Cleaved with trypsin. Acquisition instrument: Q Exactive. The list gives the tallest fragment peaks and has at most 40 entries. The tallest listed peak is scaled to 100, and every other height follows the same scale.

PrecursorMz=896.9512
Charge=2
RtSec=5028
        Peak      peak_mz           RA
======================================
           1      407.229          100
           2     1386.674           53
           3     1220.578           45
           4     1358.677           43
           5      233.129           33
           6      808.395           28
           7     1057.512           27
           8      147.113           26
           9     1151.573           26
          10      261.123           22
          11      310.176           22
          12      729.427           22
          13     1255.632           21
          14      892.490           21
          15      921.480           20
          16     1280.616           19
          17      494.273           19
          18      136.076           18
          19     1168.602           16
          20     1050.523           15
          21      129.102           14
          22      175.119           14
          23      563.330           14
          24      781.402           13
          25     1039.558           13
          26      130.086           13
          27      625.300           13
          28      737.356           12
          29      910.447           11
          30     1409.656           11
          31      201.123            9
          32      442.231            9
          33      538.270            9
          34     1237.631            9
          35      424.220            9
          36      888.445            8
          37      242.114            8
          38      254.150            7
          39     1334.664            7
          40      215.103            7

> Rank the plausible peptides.
RISATSIYFESMPYK (firm)

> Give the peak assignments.
147.113 y1; 310.176 y2; 407.229 y3; 538.270 y4; 625.300 y5; 729.427 b7; 892.490 b8; 1039.558 b9; 1168.602 b10; 1255.632 b11; 1386.674 b12; 129.102 y1-H2O; 130.086 y1-NH3; 1151.573 b10-NH3; 1237.631 b11-H2O; 1358.677 a12; 888.445 precursor-NH3++; 201.123 int IS; 233.129 int PY-CO; 261.123 int PY; 424.220 int IYF; 136.076 imm. Y

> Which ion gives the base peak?
The peak at m/z 407.229 is the ion y3, which here means the last 3 residues (PYK), charge 1+.

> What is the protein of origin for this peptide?
glycine hydroxymethyltransferase (LOC127377667, A0A8C4H5R4), residues 212 to 226; number of other genes with the same peptide: 1.

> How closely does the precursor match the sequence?
Calculated m/z 896.9506 implies an error of +0.7 ppm.

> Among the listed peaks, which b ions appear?
b7, b8, b9, b10, b11 and b12.